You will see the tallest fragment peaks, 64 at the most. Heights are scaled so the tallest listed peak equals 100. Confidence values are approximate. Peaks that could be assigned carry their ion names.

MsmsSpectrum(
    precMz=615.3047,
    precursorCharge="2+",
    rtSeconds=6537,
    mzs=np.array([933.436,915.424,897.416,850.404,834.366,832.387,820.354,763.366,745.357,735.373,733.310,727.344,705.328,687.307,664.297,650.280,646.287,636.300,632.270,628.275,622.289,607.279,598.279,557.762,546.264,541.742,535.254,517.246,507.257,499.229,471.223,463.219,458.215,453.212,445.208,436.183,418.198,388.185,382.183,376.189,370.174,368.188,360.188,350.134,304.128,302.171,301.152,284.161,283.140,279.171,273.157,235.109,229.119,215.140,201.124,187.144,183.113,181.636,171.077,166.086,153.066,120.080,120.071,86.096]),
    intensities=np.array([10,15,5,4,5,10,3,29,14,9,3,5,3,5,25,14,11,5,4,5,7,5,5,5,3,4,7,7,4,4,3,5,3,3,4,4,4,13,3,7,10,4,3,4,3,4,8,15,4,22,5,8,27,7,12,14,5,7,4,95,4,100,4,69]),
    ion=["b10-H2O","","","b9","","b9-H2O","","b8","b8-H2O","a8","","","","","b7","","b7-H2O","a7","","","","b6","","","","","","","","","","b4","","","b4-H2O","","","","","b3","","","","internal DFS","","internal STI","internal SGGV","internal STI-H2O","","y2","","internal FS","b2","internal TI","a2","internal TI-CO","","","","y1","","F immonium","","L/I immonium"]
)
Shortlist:
  LDFSSGGVSTIF	firm
Monoisotopic mass: 1228.5976 Da | Precursor mass error: -2.2 ppm | Bond coverage: 9 of 11 | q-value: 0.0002 | Measured neutral mass: 1228.595 Da | Specificity: one end was not made by the enzyme

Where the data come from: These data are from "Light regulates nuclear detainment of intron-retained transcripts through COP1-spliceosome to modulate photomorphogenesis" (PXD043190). Sample species: Arabidopsis thaliana. Experimental condition: genotype: DCS2 overexpression (YFP tag); treatment: immunoprecipitation bait DCS2 (YFP tag). The proteins were cleaved with trypsin. The instrument was Orbitrap Fusion, and the fragmentation method was HCD.